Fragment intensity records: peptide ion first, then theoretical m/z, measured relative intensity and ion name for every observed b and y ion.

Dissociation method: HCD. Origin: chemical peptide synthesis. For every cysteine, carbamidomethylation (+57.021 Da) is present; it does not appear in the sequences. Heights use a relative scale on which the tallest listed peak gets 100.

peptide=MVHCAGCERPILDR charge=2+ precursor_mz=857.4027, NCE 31
175.119 100 y(1)
290.146 4 y(2)
368.175 26 b(3)
403.230 5 y(3)
516.314 2 y(4)
528.206 8 b(4)
558.285 2 y(9)(2+)
593.803 3 y(10)(2+)
599.243 8 b(5)
613.367 24 y(5)
656.291 4 b(11)(2+)
673.819 8 y(11)(2+)
712.833 10 b(12)(2+)
742.348 23 y(12)(2+)
769.468 7 y(6)
770.347 4 b(13)(2+)
791.883 5 y(13)(2+)
816.295 2 b(7)
945.338 8 b(8)
1101.439 11 b(9)
1115.563 3 y(9)
1424.660 2 b(12)
1539.687 50 b(13)

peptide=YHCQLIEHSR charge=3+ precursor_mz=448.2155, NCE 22
175.119 2 y(1)
200.109 11 y(3)(2+)
262.151 9 y(2)
264.630 9 y(4)(2+)
295.113 4 b(4)(2+)
301.130 50 b(2)
321.172 11 y(5)(2+)
351.655 12 b(5)(2+)
377.714 4 y(6)(2+)
399.210 33 y(3)
408.197 6 b(6)(2+)
441.743 5 y(7)(2+)
461.160 5 b(3)
472.718 2 b(7)(2+)
521.759 100 y(8)(2+)
528.253 73 y(4)
541.248 3 b(8)(2+)
589.219 19 b(4)
590.288 16 y(9)(2+)
641.337 19 y(5)
702.303 34 b(5)
754.421 5 y(6)
815.387 6 b(6)
944.429 3 b(7)

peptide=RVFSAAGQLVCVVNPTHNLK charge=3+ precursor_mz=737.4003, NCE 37
147.113 40 y(1)
260.197 6 y(2)
316.679 5 b(6)(2+)
345.190 12 b(7)(2+)
355.203 7 y(6)(2+)
374.240 9 y(3)
409.219 11 b(8)(2+)
465.761 13 b(9)(2+)
511.299 16 y(4)
515.296 6 b(10)(2+)
561.314 24 b(5)
612.346 9 y(5)
632.352 30 b(6)
689.373 18 b(7)
709.399 47 y(6)
817.432 100 b(8)
823.442 23 y(7)
922.510 24 y(8)
930.516 54 b(9)
1021.579 9 y(9)
1029.584 29 b(10)
1181.609 28 y(10)
1189.615 11 b(11)
1280.678 7 y(11)

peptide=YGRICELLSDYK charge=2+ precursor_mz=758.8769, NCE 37
147.113 46 y(1)
221.092 2 b(2)
310.176 69 y(2)
377.193 12 b(3)
390.179 9 b(6)(2+)
425.203 8 y(3)
446.721 7 b(7)(2+)
490.277 3 b(4)
503.263 2 b(8)(2+)
512.235 12 y(4)
625.319 5 y(5)
650.308 5 b(5)
738.403 2 y(6)
779.350 42 b(6)
892.435 36 b(7)
1005.519 12 b(8)
1027.476 2 y(8)
1092.551 6 b(9)
1140.561 1 y(9)
1207.578 100 b(10)
1370.641 3 b(11)

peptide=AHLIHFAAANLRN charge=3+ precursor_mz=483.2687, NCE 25
133.061 5 y(1)
209.103 67 b(2)
286.669 43 b(5)(2+)
289.162 5 y(2)
322.187 19 b(3)
360.203 90 b(6)(2+)
395.722 100 b(7)(2+)
402.246 10 y(3)
431.240 52 b(8)(2+)
435.271 10 b(4)
438.738 14 y(8)(2+)
466.759 14 b(9)(2+)
507.267 38 y(9)(2+)
516.289 29 y(4)
563.809 14 y(10)(2+)
572.330 57 b(5)
587.326 43 y(5)
620.352 67 y(11)(2+)
658.363 86 y(6)
729.400 52 y(7)
876.469 19 y(8)

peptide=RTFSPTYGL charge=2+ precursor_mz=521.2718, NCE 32
132.102 42 y(1)
189.123 61 y(2)
258.156 1 b(2)
345.682 2 b(6)(2+)
352.187 13 y(3)
405.224 5 b(3)
455.725 2 b(8)(2+)
492.257 34 b(4)
550.287 5 y(5)
690.357 100 b(6)
853.420 48 b(7)
910.442 46 b(8)

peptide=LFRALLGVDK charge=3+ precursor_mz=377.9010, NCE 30
147.113 59 y(1)
209.134 3 b(3)(2+)
244.653 5 b(4)(2+)
261.160 2 b(2)
262.140 100 y(2)
266.160 4 y(5)(2+)
301.195 1 b(5)(2+)
361.208 11 y(3)
417.261 20 b(3)
418.230 89 y(4)
436.272 14 y(8)(2+)
488.298 42 b(4)
509.806 89 y(9)(2+)
531.314 24 y(5)
601.382 84 b(5)
644.398 3 y(6)
714.466 3 b(6)
715.435 5 y(7)
771.488 5 b(7)

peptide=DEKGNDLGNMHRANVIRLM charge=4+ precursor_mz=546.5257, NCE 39
150.058 8 y(1)
245.077 7 b(2)
263.142 4 y(2)
272.622 1 b(5)(2+)
330.135 7 b(6)(2+)
370.550 5 y(9)(3+)
373.172 4 b(3)
414.230 3 y(10)(3+)
415.188 17 b(8)(2+)
419.243 6 y(3)
430.193 6 b(4)
452.245 2 y(11)(3+)
471.252 3 y(12)(3+)
486.792 13 y(8)(2+)
508.947 3 y(13)(3+)
532.328 11 y(4)
544.236 15 b(5)
555.322 50 y(9)(2+)
585.303 2 y(15)(3+)
620.842 30 y(10)(2+)
631.396 4 y(5)
647.009 4 y(17)(3+)
659.263 48 b(6)
677.863 28 y(11)(2+)
706.374 100 y(12)(2+)
745.439 4 y(6)
762.916 11 y(13)(2+)
816.476 10 y(7)
820.430 4 y(14)(2+)
877.451 1 y(15)(2+)
905.962 5 y(16)(2+)